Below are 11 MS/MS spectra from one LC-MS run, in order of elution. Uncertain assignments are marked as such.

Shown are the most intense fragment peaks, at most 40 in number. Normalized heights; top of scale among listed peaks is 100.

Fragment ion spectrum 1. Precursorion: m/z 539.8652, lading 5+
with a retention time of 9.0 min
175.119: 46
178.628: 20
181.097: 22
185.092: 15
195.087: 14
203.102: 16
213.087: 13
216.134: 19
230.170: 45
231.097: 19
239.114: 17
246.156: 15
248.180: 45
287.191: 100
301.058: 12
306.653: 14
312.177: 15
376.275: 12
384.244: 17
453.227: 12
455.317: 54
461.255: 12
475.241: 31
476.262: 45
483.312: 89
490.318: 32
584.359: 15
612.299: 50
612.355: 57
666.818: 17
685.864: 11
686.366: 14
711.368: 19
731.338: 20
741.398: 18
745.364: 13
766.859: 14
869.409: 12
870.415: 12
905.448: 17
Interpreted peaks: y1 = 175.119; y2 = 312.177; y3 = 475.241; y4 = 612.299; y4^2 = 306.653; y5 = 711.368; y7 = 905.448; y7^2 = 453.227; b1 = 287.191; b2 = 384.244; b3 = 483.312; b4 = 612.355; b5 = 741.398; a3 = 455.317; a4 = 584.359; internal-GH = 195.087; internal-ET-28 = 203.102; internal-ET-18 = 213.087; internal-ET = 231.097; internal-TH = 239.114; cleaved tag = 230.170
ID: (+229.16)-GPVEETEVTHQHTDGHVHYHR via the M+1 peak
Confidence in the match: 95%
Formula: C113[13C]4H173N36[15N]O37 | Monoisotopic mass: 2693.2898 Da

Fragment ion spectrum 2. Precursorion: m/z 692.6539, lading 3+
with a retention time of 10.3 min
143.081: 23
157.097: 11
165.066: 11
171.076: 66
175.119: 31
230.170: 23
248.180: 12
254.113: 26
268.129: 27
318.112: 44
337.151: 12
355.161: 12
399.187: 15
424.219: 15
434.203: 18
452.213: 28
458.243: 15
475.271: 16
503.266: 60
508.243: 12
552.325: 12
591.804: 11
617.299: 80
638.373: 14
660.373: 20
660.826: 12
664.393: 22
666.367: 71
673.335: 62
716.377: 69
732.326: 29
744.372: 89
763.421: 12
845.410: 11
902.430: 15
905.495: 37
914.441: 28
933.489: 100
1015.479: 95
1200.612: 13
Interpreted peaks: y1 = 175.119; y6 = 617.299; y7 = 732.326; y8 = 845.410; y9 = 902.430; y10 = 1015.479; y10^2 = 508.243; b3 = 503.266; b5 = 673.335; b6 = 744.372; b8 = 914.441; a3 = 475.271; a6 = 716.377; internal-P(+15.99)G-28 = 143.081; internal-P(+15.99)G = 171.076; internal-P(+15.99)GM(+15.99) = 318.112; internal-P(+15.99)GAP(+15.99) = 355.161; internal-P(+15.99)GLD = 399.187; cleaved tag = 230.170
ID: (+229.16)-SGEP(+15.99)GAP(+15.99)GM(+15.99)P(+15.99)GLDGAQGER
Confidence in the match: 75%
Also possible: something unlisted (25%)

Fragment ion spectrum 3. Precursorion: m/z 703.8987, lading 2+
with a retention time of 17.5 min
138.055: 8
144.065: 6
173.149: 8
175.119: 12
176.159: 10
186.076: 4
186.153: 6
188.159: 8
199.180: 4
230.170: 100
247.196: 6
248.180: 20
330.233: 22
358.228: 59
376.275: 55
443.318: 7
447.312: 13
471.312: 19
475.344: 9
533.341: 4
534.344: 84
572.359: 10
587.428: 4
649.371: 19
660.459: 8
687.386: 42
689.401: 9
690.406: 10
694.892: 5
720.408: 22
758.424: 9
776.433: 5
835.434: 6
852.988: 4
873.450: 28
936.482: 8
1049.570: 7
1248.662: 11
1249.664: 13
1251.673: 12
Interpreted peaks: y1 = 376.275; y2 = 447.312; y3 = 534.344; y4 = 649.371; y5 = 720.408; y6 = 835.434; y7 = 936.482; y8 = 1049.570; b1 = 358.228; b2 = 471.312; b3 = 572.359; b4 = 687.386; b5 = 758.424; b6 = 873.450; a1 = 330.233; a2 = 443.318; precursor-18^2 = 694.892; cleaved tag = 230.170
ID: (+229.16)-QLTDAN(+0.98)SAK(+229.16)
Confidence in the match: 99%
Formula: C54[13C]8H105N13[15N]2O21 | Monoisotopic mass: 1405.7819 Da | Precursor error: +0.7 ppm

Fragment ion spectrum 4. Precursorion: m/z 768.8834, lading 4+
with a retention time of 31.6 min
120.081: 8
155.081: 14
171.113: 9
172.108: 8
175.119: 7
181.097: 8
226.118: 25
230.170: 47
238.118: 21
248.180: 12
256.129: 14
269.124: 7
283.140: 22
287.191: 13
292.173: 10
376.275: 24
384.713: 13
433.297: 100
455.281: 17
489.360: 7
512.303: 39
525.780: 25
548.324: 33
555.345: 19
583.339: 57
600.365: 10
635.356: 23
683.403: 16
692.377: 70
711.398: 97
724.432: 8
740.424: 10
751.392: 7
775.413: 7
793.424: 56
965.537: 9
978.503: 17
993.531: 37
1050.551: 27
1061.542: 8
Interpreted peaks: y1 = 376.275; y2 = 433.297; y3 = 548.324; y4 = 635.356; y5 = 692.377; y6 = 793.424; y8 = 978.503; b1 = 287.191; b3 = 455.281; b4 = 512.303; b5 = 583.339; b6 = 711.398; b9 = 993.531; b10 = 1050.551; y6-18 = 775.413; y9-64 = 1061.542; b7-17 = 751.392; a5 = 555.345; a6 = 683.403; a9 = 965.537; internal-GP = 155.081; internal-GL = 171.113; internal-PQ = 226.118; internal-GPT-18 = 238.118; internal-GPT = 256.129; internal-QGP = 283.140; cleaved tag = 230.170
ID: (+229.16)-GPAGAQGPQGPTGLSGPTGEM(+15.99)GQTGSDGK(+229.16) via the M+1 peak
Confidence in the match: 55%
Also possible: (+229.16)-GPAGAQGPQGPTGLSGP(+15.99)TGEMGQTGSDGK(+229.16) via the M+1 peak (20%); (+229.16)-GPAGAQGPQGP(+15.99)TGLSGPTGEMGQTGSDGK(+229.16) via the M+1 peak (20%)
Positional isomers that this scan does not fully resolve.

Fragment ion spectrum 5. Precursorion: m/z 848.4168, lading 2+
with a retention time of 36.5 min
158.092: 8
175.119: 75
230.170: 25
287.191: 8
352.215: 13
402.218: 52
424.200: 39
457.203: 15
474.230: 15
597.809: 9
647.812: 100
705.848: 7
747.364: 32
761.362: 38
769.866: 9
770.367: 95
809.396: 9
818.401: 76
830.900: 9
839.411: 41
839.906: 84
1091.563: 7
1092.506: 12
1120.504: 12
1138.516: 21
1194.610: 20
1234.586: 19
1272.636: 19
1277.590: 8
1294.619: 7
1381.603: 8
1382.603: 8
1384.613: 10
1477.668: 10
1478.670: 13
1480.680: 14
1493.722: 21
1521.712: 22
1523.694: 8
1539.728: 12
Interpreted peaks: y1 = 175.119; y4 = 474.230; y13 = 1272.636; b1 = 287.191; b2 = 424.200; b10 = 1091.563; b14 = 1521.712; y1-17 = 158.092; y4-17 = 457.203; a14 = 1493.722; precursor-18^2 = 839.411; precursor-17^2 = 839.906; cleaved tag = 230.170
ID: (+229.16)-GDAGAQGLIGMP(+15.99)GER, carrying a sodium ion in place of a proton (+21.982 Da) at an undetermined site
Confidence in the match: 40%
Also possible: something unlisted (60%)

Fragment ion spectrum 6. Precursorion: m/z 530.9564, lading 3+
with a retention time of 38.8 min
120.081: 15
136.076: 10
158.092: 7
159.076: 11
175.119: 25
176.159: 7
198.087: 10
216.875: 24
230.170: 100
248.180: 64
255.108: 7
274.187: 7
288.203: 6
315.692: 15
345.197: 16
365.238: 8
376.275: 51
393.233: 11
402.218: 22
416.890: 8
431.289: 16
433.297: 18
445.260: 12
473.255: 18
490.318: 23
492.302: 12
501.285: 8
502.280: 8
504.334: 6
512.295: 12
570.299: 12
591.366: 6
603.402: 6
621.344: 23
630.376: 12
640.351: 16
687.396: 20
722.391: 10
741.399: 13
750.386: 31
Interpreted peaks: y1 = 175.119; y2 = 288.203; y4 = 512.295; y6 = 640.351; y7 = 741.399; b1 = 393.233; b2 = 492.302; b3 = 621.344; b4 = 750.386; y1-17 = 158.092; a1 = 365.238; a4 = 722.391; imm Y = 136.076; cleaved tag = 230.170
ID: (+229.16)-YVEEVTGASHIR via the M+1 peak
Confidence in the match: 99%
Formula: C67[13C]4H113N18[15N]O22 | Monoisotopic mass: 1588.8412 Da

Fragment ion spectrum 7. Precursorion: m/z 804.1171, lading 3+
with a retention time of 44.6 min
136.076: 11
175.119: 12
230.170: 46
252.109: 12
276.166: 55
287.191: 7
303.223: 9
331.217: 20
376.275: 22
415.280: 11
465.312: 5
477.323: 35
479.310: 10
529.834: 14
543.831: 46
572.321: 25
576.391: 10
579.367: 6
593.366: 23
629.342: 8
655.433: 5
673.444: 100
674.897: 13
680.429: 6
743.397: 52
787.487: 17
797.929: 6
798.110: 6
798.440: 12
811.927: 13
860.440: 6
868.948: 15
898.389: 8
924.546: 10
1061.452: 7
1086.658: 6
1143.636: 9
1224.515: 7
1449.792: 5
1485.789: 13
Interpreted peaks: y1 = 376.275; y2 = 477.323; y3 = 576.391; y4 = 673.444; y5 = 787.487; y6 = 924.546; b1 = 331.217; b8 = 1143.636; b8^2 = 572.321; b9^2 = 629.342; b11 = 1485.789; b11^2 = 743.397; b12^2 = 811.927; b13^2 = 868.948; y4-18 = 655.433; b4-17 = 680.429; b13-17^2 = 860.440; a1 = 303.223; precursor-17^3 = 798.110; internal-HN = 252.109; cleaved tag = 230.170; precursor-17^3+i = 798.440
ID: (+229.16)-TPLRPFSDNIN(+0.98)HNPVTK(+229.16) via the M+1 peak
Confidence in the match: 90%
Formula: C102[13C]8H175N27[15N]2O31 | Monoisotopic mass: 2408.3218 Da

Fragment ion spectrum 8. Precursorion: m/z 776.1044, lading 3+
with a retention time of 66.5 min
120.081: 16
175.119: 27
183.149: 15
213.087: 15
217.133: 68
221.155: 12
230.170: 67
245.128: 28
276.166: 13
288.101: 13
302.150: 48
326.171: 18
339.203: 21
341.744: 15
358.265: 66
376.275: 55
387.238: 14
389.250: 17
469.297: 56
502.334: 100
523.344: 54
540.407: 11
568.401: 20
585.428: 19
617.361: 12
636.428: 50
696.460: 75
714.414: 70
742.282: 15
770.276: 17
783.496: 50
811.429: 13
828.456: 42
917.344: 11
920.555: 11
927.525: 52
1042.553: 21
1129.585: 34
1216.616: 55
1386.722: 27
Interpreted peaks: y1 = 175.119; y2 = 276.166; y3 = 389.250; y4 = 502.334; y5 = 617.361; y6 = 714.414; y7 = 828.456; y8 = 927.525; y9 = 1042.553; y10 = 1129.585; y11 = 1216.616; y13 = 1386.722; b3 = 568.401; b4 = 696.460; y7-17 = 811.429; a3 = 540.407; internal-PD = 213.087; internal-PF-28 = 217.133; internal-PF = 245.128; internal-PFG = 302.150; internal-PDI = 326.171; internal-PLQ = 339.203; imm F = 120.081; cleaved tag = 230.170
ID: K(+229.16)PLQPFGLSSDVNPDIITR
Confidence in the match: 55%
Also possible: (+229.16)-KPLQPFGLSSDVNPDIITR (40%)
Positional isomers that this scan does not fully resolve.

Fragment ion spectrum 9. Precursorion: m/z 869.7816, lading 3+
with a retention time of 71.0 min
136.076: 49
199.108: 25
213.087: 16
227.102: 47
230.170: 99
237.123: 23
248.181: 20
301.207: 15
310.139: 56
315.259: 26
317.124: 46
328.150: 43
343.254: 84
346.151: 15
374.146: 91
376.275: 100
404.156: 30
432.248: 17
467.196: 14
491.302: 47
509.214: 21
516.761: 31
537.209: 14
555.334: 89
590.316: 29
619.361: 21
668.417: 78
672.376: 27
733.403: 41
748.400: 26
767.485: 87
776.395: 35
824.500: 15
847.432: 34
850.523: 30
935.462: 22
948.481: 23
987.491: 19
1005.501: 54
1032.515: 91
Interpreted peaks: y1 = 376.275; y2 = 491.302; y3 = 619.361; y4 = 733.403; y6 = 935.462; y7 = 1032.515; y7^2 = 516.761; b1 = 343.254; b3 = 555.334; b4 = 668.417; b5 = 767.485; b6-18 = 850.523; a1 = 315.259; internal-TP = 199.108; internal-PD = 213.087; internal-PE = 227.102; internal-TPE-18 = 310.139; internal-TPE = 328.150; imm Y = 136.076; cleaved tag = 230.170
ID: (+229.16)-LPDLVTPETYTDPSDNQDK(+229.16) via the M+1 peak
Confidence in the match: 99%
Formula: C108[13C]8H182N24[15N]2O41 | Monoisotopic mass: 2605.3165 Da

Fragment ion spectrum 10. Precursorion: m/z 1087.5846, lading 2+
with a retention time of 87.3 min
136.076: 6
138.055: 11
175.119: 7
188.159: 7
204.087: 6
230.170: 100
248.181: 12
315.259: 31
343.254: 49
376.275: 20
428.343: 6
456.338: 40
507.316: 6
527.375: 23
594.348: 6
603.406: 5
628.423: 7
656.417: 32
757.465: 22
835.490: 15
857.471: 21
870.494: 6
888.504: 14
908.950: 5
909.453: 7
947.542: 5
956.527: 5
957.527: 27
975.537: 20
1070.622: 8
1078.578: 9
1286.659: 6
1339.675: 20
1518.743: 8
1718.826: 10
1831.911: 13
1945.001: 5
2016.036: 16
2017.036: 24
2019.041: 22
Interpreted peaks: y1 = 376.275; y2 = 507.316; y3 = 594.348; y5 = 835.490; y9 = 1286.659; y11 = 1518.743; y13 = 1718.826; y14 = 1831.911; b1 = 343.254; b2 = 456.338; b3 = 527.375; b4 = 656.417; b5 = 757.465; b6 = 888.504; b7 = 975.537; b10 = 1339.675; b6-18 = 870.494; b7-18 = 957.527; a1 = 315.259; a2 = 428.343; a4 = 628.423; a7 = 947.542; precursor-18^2 = 1078.578; cleaved tag = 230.170
ID: (+229.16)-ILAETMSINDQLSMK(+229.16) and a sodium ion in place of a proton (+21.982 Da), position not fixed by the fragments
Confidence in the match: 90%

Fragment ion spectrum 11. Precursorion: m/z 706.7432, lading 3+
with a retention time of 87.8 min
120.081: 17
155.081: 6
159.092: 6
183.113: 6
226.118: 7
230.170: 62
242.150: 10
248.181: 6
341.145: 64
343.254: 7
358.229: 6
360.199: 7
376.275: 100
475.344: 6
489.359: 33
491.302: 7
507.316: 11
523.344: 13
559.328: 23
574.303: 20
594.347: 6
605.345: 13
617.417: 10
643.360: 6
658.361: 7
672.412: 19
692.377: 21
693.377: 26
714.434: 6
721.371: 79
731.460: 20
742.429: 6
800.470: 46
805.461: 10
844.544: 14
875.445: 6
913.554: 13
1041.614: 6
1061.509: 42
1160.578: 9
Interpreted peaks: y1 = 376.275; y2 = 491.302; y3 = 605.345; y4 = 692.377; y5 = 805.461; b1 = 343.254; b3 = 559.328; b4 = 672.412; b5 = 800.470; b6 = 913.554; b7 = 1041.614; cleaved tag = 230.170; y4+i = 693.377
ID: (+229.16)-LSELQIQVTALSNDK(+229.16) via the M+1 peak
Confidence in the match: 98%
Formula: C87[13C]8H163N21[15N]2O30 | Monoisotopic mass: 2116.2145 Da

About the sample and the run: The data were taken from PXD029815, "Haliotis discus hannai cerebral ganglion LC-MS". The origin of the sample is Haliotis discus hannai. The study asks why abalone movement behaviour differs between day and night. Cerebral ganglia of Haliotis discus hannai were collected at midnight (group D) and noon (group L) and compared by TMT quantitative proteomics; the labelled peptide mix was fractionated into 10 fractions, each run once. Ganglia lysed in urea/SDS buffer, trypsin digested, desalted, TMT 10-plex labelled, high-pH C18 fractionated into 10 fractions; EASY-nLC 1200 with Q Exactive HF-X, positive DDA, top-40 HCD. Recorded for this sample: run type: fraction series; material: cerebral ganglion; time of day: 00:00 (group D) and 12:00 (group L) mixed in TMT set. Proteins were cut into peptides with trypsin. The data were collected using HCD fragmentation.